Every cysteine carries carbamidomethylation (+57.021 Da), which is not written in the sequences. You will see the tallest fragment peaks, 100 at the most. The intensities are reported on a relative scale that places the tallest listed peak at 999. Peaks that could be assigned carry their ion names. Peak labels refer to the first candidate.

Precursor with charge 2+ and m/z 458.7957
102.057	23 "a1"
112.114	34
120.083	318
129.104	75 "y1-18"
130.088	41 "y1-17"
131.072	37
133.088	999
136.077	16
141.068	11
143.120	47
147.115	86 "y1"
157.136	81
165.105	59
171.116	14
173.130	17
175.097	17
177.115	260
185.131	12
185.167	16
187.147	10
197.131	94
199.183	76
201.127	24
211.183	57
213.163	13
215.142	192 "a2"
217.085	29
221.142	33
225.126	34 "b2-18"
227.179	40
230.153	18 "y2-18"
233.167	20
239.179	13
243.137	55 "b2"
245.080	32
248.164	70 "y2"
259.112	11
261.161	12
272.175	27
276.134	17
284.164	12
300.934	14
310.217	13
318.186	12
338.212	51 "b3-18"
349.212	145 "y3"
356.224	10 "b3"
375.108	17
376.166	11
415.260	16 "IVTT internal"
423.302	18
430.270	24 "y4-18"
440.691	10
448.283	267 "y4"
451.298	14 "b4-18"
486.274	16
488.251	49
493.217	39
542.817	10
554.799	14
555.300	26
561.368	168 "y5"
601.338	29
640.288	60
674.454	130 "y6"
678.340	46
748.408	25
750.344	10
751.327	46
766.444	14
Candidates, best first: {"ELLIVTTK": "99%"}
Formula: C42H77N9O13
Theoretical neutral mass: 915.5641 Da
Bonds covered: 6 of 7
Stretches of unproven order: E1-L2
Looks chimeric with: GLFISEPR (2+), giving 171.116 -> b2 | 272.175 -> y2 | 318.186 -> b3 | 488.251 -> y4 | 601.338 -> y5 | 748.408 -> y6

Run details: Conditions of this sample: material: bacterial cells; medium: meat simulation medium; time: exponential growth phase. Digestion enzyme: trypsin. Fragmentation by HCD; spectra measured on Q Exactive HF-X.